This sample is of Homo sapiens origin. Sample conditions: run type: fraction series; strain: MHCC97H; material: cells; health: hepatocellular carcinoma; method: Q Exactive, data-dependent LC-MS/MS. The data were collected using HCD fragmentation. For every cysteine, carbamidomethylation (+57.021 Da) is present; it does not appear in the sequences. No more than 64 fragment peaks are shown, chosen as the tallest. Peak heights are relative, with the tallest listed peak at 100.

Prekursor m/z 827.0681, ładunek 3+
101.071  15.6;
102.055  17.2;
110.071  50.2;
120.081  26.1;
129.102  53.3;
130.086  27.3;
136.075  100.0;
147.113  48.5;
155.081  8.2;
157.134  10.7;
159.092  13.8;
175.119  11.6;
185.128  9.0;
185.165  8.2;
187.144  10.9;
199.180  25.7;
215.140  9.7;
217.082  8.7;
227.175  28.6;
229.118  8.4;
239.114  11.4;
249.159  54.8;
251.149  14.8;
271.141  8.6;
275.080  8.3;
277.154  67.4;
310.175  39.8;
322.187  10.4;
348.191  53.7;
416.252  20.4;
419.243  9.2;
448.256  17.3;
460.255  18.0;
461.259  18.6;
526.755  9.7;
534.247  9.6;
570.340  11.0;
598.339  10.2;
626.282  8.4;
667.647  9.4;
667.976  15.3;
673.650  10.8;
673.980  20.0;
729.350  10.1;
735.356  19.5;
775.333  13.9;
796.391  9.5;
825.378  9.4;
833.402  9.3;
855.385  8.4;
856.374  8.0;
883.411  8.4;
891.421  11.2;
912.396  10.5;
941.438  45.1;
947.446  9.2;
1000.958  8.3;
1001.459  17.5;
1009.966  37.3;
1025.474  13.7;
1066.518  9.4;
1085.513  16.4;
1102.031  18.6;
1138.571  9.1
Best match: YLALHTDLLEEEARQEEEYK, probability 90%
Chemical formula: C109H167N27O39; Calculated monoisotopic mass: 2478.1914 Da; Mass error: -3.6 ppm; Backbone bonds with an ion: 8 of 19; Source protein: Splicing factor, suppressor of white-apricot homolog (SFSWAP, Q12872); Protein's organism: Homo sapiens; Order not shown by the fragments: Y1-L2, T6-D7, L8-E12, A13-E18
Ions assigned:
101.071  15.6 <immonium Q>;
102.055  17.2 <immonium E>;
110.071  50.2 <immonium H>;
120.081  26.1 <?>;
129.102  53.3 <y1-H2O>;
130.086  27.3 <y1-NH3>;
136.075  100.0 <immonium Y>;
147.113  48.5 <y1>;
155.081  8.2 <?>;
157.134  10.7 <internal-LA-CO>;
159.092  13.8 <?>;
175.119  11.6 <?>;
185.128  9.0 <internal-LA>;
185.165  8.2 <?>;
187.144  10.9 <?>;
199.180  25.7 <internal-LL-CO>;
215.140  9.7 <?>;
217.082  8.7 <internal-TD>;
227.175  28.6 <internal-LL>;
229.118  8.4 <internal-DL>;
239.114  11.4 <internal-HT>;
249.159  54.8 <a2>;
251.149  14.8 <internal-LH>;
271.141  8.6 <?>;
275.080  8.3 <?>;
277.154  67.4 <b2>;
310.175  39.8 <y2>;
322.187  10.4 <internal-ALH>;
348.191  53.7 <b3>;
416.252  20.4 <?>;
419.243  9.2 <?>;
448.256  17.3 <?>;
460.255  18.0 <?>;
461.259  18.6 <?>;
526.755  9.7 <y8²⁺>;
534.247  9.6 <?>;
570.340  11.0 <a5>;
598.339  10.2 <b5>;
626.282  8.4 <?>;
667.647  9.4 <?>;
667.976  15.3 <?>;
673.650  10.8 <?>;
673.980  20.0 <?>;
729.350  10.1 <?>;
735.356  19.5 <?>;
775.333  13.9 <?>;
796.391  9.5 <b7-H2O>;
825.378  9.4 <?>;
833.402  9.3 <y13²⁺>;
855.385  8.4 <?>;
856.374  8.0 <?>;
883.411  8.4 <?>;
891.421  11.2 <?>;
912.396  10.5 <?>;
941.438  45.1 <y15²⁺>;
947.446  9.2 <?>;
1000.958  8.3 <y16-H2O²⁺>;
1001.459  17.5 <y16-NH3²⁺>;
1009.966  37.3 <y16²⁺>;
1025.474  13.7 <?>;
1066.518  9.4 <y17²⁺>;
1085.513  16.4 <b18²⁺>;
1102.031  18.6 <y18²⁺>;
1138.571  9.1 <?>